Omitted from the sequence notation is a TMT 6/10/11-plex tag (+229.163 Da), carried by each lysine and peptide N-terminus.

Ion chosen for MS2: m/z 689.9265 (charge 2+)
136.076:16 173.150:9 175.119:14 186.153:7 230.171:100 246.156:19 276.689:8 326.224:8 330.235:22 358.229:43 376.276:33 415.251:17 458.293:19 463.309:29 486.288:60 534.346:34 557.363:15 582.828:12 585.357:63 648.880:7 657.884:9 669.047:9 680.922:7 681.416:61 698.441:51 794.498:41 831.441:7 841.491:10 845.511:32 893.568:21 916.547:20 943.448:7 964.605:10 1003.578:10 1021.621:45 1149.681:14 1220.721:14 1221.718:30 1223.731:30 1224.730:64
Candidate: QGAVLFASK
Probability: 99%
PTMs: only the fixed ones; Monoisotopic mass: 1377.8386 Da; Bond coverage: 8 of 8; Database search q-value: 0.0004; Species: Canis lupus; Order not fixed by the main ion series: none
Annotation: 376.276 (y1), 463.309 (y2), 534.346 (y3), 681.416 (y4), 794.498 (y5), 893.568 (y6), 964.605 (y7), 1021.621 (y8), 358.229 (b1), 415.251 (b2), 486.288 (b3), 585.357 (b4), 698.441 (b5), 845.511 (b6), 916.547 (b7), 1003.578 (b8), 330.235 (a1), 458.293 (a3), 557.363 (a4), 680.922 (p-18(2+)), 230.171 (whole tag)

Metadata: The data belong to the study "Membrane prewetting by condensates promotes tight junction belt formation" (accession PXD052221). Origin (species): Canis lupus familiaris. Recorded for this sample: strain: MDCK-II. The proteins underwent trypsin digestion. For these measurements the instrument was Orbitrap Fusion Lumos.